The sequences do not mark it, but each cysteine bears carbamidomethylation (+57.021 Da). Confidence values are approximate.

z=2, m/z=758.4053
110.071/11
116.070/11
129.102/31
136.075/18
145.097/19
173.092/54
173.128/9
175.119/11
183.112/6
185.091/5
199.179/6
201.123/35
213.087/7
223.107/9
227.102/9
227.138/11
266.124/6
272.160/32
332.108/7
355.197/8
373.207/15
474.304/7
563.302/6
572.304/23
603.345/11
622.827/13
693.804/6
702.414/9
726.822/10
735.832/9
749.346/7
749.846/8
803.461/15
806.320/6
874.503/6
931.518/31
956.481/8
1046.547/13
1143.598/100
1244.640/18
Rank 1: TAVTPDGATVEVTVR
ID confidence: 0.99
Other possibilities: none found
Mods: none
Formula: C64H110N18O24
Monoisotopic mass: 1514.7940 Da
Intensity explained: 72%
Bonds covered: 11 of 14
Protein match: Protocadherin-16 (DCHS1, Q96JQ0)
Location: 118-132
Protein's organism: Homo sapiens
Order not fixed by the main ion series: T1-A2, V12-V14
Assigned peaks:
- 175.119: y1
- 474.304: y4
- 603.345: y5
- 702.414: y6
- 803.461: y7
- 874.503: y8
- 931.518: y9
- 1046.547: y10
- 1143.598: y11
- 572.304: y11 2+
- 1244.640: y12
- 622.827: y12 2+
- 173.092: b2
- 272.160: b3
- 373.207: b4
- 563.302: y11-H2O 2+
- 355.197: b4-H2O
- 145.097: a2
- 173.128: int(VT-CO)
- 183.112: int(VT-H2O)
- 185.091: int(PD-CO)
- 201.123: int(VT)
- 213.087: int(PD)

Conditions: Derived from Homo sapiens. Sample details: material: urine; clinical group: healthy; extract: protein fraction (ultrafiltration retentate, digested); fraction: fraction 3-5; method: LC-MS/MS, Q Exactive. MS/MS fragmentation: HCD.